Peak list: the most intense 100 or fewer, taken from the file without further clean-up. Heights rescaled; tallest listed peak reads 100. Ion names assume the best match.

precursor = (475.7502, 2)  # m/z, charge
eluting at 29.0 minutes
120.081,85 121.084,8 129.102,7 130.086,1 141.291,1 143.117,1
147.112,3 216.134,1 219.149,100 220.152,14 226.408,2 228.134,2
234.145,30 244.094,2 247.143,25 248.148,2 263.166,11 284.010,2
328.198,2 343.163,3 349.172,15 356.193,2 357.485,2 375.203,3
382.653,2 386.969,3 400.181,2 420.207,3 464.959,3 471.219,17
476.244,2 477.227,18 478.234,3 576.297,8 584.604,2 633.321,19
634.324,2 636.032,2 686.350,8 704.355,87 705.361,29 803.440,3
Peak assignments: 147.112 = y1 +K, 234.145 = y2 +S, 349.172 = y3 +N[+0.9840], 420.207 = y4 +A, 576.297 = y6 +VG, 633.321 = y7 +G, 704.355 = y8 +A, 247.143 = b2 +FV, 375.203 = b4 +AG, 129.102 = y1-18, 130.086 = y1-17, 216.134 = y2-18, 686.350 = y8-18, 219.149 = a2, 228.134 = VAG internal, 244.094 = GAN[+0.9840] internal, 343.163 = VGAN[+0.9840] internal, 120.081 = Imm-F, 121.084 = Imm-F 13C, 220.152 = a2 13C, 248.148 = b2 13C, 634.324 = y7 13C, 705.361 = y8 13C
Likeliest peptide: FVAGVGAN[+0.9840]SK (confidence 0.99)
Modifications: deamidation on N8 | Formula: C42H67N11O14 | Bond coverage: 7 of 9 | Protein: GTP-binding protein 10 (GTPBP10, A4D1E9) | Residues: 67-76 | Taxon: Homo sapiens | Observed mass: 949.486 Da

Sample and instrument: Organism(s): Homo sapiens. enzyme=trypsin. Fragmentation by HCD.